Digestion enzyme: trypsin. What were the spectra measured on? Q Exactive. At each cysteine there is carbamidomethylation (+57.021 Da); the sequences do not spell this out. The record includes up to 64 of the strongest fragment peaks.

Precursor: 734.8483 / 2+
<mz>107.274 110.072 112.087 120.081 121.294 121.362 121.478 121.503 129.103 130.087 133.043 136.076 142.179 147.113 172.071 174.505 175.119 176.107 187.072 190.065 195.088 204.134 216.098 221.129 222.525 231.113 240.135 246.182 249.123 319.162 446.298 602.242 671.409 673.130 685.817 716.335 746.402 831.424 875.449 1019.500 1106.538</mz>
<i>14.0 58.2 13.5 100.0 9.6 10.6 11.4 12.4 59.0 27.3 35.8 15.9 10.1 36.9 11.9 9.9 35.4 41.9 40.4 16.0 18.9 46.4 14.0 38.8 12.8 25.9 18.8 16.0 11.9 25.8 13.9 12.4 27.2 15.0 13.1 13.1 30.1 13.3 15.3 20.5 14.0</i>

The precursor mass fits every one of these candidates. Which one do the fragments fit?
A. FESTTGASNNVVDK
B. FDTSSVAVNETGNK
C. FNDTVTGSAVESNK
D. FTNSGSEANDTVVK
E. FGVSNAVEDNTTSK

Which one? D, FTNSGSEANDTVVK. b and y ions that find a matching peak: 1 for A, 1 for B, 1 for C, 8 for D and 1 for E.

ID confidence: 0.99
Identified fragments: immonium F 120.081, y_1-18 129.103, y_1-17 130.087, y_1 147.113, a_2 221.129, b_2-18 231.113, y_2 246.182, b_2 249.123, y_4 446.298, y_7 746.402, y_8 875.449, y_10 1019.500, y_11 1106.538